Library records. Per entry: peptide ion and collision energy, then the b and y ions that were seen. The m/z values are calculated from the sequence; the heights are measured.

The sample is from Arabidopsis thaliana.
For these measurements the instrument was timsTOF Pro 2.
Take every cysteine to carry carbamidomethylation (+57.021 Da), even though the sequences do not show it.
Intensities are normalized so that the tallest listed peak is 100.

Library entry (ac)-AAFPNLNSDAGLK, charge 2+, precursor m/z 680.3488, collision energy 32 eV
388.255: 70 (y4+)
503.282: 84 (y5+)
704.357: 65 (y7+)
817.441: 54 (y8+)
931.484: 51 (y9+)
1028.537: 100 (y10+)

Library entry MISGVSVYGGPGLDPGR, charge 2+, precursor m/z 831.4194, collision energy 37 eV
329.193: 100 (y3+)
332.164: 71 (b3+)
389.185: 42 (b4+)
444.220: 53 (y4+)
488.254: 50 (b5+)
575.286: 33 (b6+)
614.326: 19 (y6+)
674.354: 23 (b7+)
711.378: 61 (y7+)
768.400: 31 (y8+)
825.421: 67 (y9+)
837.417: 48 (b8+)
894.439: 45 (b9+)
951.460: 28 (b10+)
988.485: 43 (y10+)
1087.553: 37 (y11+)
1174.585: 36 (y12+)
1417.707: 47 (y15+)

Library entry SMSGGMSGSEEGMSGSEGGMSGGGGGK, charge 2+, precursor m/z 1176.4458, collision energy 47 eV
318.177: 61 (y4+)
432.220: 55 (y6+)
519.252: 50 (y7+)
695.249: 51 (b8+)
764.336: 66 (y10+)
782.281: 43 (b9+)
980.410: 52 (y12+)
1037.432: 42 (y13+)
1040.366: 22 (b11+)
1124.464: 100 (y14+)
1228.428: 35 (b13+)
1312.526: 68 (y16+)
1441.568: 38 (y17+)
1570.611: 52 (y18+)

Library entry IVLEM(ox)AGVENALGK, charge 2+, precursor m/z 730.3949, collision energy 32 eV
213.160: 31 (b2+)
326.244: 8 (b3+)
388.255: 96 (y4+)
455.286: 100 (b4+)
602.322: 57 (b5+)
631.341: 68 (y6+)
673.359: 59 (b6+)
730.380: 71 (b7+)
730.409: 95 (y7+)
787.431: 68 (y8+)
829.449: 57 (b8+)
858.468: 52 (y9+)
958.491: 7 (b9+)
1005.503: 67 (y10+)
1072.534: 56 (b10+)
1134.546: 40 (y11+)
1247.630: 88 (y12+)

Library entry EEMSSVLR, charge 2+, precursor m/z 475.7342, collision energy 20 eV
387.271: 100 (y3+)
474.303: 19 (y4+)
477.165: 3 (b4+)
561.336: 81 (y5+)
692.376: 18 (y6+)
821.419: 35 (y7+)